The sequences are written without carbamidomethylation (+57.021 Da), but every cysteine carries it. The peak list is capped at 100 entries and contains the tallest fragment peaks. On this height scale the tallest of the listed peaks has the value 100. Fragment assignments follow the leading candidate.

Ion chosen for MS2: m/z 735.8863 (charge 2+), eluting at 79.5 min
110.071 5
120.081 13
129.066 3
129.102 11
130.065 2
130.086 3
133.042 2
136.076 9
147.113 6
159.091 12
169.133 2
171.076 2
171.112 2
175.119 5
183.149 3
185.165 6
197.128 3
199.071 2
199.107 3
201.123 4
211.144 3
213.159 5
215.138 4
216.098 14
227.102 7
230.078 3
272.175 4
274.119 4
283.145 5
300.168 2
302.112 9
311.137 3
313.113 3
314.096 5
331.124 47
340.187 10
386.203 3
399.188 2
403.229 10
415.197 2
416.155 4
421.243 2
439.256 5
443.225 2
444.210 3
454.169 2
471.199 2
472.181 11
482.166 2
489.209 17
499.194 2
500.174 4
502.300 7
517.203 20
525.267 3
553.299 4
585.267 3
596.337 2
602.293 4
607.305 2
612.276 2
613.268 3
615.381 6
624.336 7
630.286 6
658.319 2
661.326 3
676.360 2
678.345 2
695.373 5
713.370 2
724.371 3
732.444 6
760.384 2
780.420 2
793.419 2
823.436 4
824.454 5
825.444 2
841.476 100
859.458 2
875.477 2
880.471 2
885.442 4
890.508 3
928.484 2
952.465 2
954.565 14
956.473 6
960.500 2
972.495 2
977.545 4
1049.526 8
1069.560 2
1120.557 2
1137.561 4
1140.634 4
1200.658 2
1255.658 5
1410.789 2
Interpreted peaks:
y1	147.11
y4	403.23
y5	502.30
y6	615.38
y8	841.48
y8++	421.24
y9	954.57
y10	1140.63
y11	1255.66
b2	216.10
b3	331.12
b4	517.20
b5	630.29
y1-H2O	129.10
y1-NH3	130.09
y2-NH3	201.12
y4-NH3	386.20
y8-NH3	824.45
b2-NH3	199.07
b3-H2O	313.11
b3-NH3	314.10
b4-H2O	499.19
b4-NH3	500.17
b5-H2O	612.28
a4	489.21
a5	602.29
internal IP-CO	183.15
internal IV-CO	185.17
internal PE-CO	199.11
internal IP	211.14
internal IV	213.16
internal PE	227.10
internal ND	230.08
internal WI-CO	272.18
internal DW-CO	274.12
internal WI	300.17
internal DW	302.11
internal IPE	340.19
internal DWI	415.20
internal NDW	416.16
internal PEIV	439.26
internal PEIVN	553.30
internal PEIVNA	624.34
imm(W)	159.09
Candidate: TNDWIPEIVNAAK
Estimated confidence: almost certain, 99%
Chemical formula: C66H103N17O21
Theoretical neutral mass: 1469.7514 Da
Precursor error: +4.5 ppm
Backbone bonds with an ion: 8 of 12
Precursor neutral mass: 1469.758 Da

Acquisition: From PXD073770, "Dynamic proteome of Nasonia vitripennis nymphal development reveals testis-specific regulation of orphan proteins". Biological source: Nasonia vitripennis. Digested with trypsin. The instrument in this experiment was Q Exactive HF.